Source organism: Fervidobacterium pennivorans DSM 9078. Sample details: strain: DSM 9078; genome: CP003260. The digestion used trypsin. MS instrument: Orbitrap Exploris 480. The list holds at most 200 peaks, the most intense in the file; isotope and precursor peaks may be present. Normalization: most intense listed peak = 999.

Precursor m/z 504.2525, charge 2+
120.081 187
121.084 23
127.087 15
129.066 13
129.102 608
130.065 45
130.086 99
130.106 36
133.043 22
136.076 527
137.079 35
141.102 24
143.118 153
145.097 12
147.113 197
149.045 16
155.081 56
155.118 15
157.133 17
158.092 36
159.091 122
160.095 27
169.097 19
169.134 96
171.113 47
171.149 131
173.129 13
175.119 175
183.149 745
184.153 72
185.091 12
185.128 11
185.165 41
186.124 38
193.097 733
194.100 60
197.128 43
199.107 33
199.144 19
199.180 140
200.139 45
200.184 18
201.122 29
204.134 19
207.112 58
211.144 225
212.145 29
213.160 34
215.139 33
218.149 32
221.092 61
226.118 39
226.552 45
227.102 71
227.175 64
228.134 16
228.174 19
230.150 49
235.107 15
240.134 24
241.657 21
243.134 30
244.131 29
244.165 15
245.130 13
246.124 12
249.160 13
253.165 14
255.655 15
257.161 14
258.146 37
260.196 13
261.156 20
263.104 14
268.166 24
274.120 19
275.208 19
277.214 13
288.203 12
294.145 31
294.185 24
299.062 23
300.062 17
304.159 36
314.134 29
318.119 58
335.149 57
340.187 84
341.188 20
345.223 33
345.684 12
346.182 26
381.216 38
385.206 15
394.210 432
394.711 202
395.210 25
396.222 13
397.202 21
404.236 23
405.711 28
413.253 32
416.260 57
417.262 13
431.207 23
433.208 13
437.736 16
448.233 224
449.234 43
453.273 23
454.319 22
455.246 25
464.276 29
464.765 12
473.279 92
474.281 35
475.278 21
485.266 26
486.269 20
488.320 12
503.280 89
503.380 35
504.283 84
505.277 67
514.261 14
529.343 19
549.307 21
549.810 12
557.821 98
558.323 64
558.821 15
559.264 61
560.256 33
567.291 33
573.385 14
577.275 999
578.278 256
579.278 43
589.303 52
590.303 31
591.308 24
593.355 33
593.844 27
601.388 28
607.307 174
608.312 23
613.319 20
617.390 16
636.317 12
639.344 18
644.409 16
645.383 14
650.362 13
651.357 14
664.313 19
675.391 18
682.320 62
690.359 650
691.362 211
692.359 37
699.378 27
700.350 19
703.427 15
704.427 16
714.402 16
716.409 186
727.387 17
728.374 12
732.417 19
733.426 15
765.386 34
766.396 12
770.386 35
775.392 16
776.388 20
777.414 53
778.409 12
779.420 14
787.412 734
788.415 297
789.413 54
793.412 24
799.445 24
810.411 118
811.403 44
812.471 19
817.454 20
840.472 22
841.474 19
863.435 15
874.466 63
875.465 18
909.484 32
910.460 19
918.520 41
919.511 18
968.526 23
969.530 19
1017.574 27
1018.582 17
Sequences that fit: {"GYPIELC[+57.0215]R": "99%"}
Calculated mass: 1006.4906 Da
Explained intensity: 54%
Bond coverage: 6 of 7
Taxon: Fervidobacterium pennivorans
Cleavage: one end was not made by the enzyme
Order not fixed by the main ion series: G1-Y2
Fragment assignments: 133.043 is imm(C(cam)); 136.076 is imm(Y); 137.079 is imm(Y)+i; 158.092 is y1-NH3; 175.119 is y1; 183.149 is int(PI-CO); 184.153 is int(PI-CO)+i; 193.097 is a2; 194.100 is a2+i; 211.144 is int(PI); 212.145 is int(PI)+i; 215.139 is int(IE-CO); 221.092 is b2; 243.134 is int(IE); 274.120 is int(LC[+57.0215]); 318.119 is y2-NH3; 335.149 is y2; 340.187 is int(PIE); 341.188 is int(PIE)+i; 345.684 is y5²⁺; 385.206 is y6-H2O²⁺; 394.210 is y6²⁺; 394.711 is y6²⁺+i; 395.210 is y6²⁺+2i; 431.207 is y3-NH3; 448.233 is y3; 449.234 is y3+i; 453.273 is int(PIEL); 559.264 is y4-H2O; 577.275 is y4; 578.278 is y4+i; 579.278 is y4+2i; 690.359 is y5; 691.362 is y5+i; 770.386 is y6-NH3; 787.412 is y6; 788.415 is y6+i; 789.413 is y6+2i